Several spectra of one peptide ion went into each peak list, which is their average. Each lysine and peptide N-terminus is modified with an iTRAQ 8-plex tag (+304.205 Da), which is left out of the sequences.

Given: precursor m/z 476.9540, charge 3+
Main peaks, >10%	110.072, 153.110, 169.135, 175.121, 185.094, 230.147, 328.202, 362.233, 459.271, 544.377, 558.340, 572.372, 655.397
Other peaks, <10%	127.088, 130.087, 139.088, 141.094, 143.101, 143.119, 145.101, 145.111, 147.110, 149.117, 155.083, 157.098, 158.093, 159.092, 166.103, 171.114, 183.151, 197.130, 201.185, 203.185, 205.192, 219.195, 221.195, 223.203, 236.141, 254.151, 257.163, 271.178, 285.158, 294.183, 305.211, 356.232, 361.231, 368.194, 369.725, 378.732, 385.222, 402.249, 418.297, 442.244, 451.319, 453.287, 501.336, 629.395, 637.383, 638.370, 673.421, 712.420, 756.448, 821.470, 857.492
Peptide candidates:
1) GPLTTPVGGGIR | 99%
Modifications: only the fixed ones; Elemental formula: C56[13C]7H109N18[15N]O18; Intensity explained: 67%; Source protein: Isocitrate dehydrogenase [NADP] (icd, P08200); Protein positions: 101-112; Protein's organism: Escherichia coli; Order not shown by the fragments: P2-L3, G9-I11
Peak assignments: 143.119 int GI-28; 157.098 int VG; 158.093 y1-17; 169.135 int PV-28; 171.114 int GI; 175.121 y1; 197.130 int PV; 254.151 int PVG; 271.178 y2-17; 285.158 int GGGI; 305.211 intact tag; 328.202 y7^2; 362.233 b1; 368.194 int PVGGG; 369.725 y8-18^2; 378.732 y8^2; 385.222 y4-17; 402.249 y4; 442.244 y5-17; 459.271 y5; 544.377 a3; 558.340 y6; 572.372 b3; 638.370 y7-17; 655.397 y7; 673.421 b4; 756.448 y8; 857.492 y9

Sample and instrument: Source organism: Escherichia coli. Fragmentation by HCD.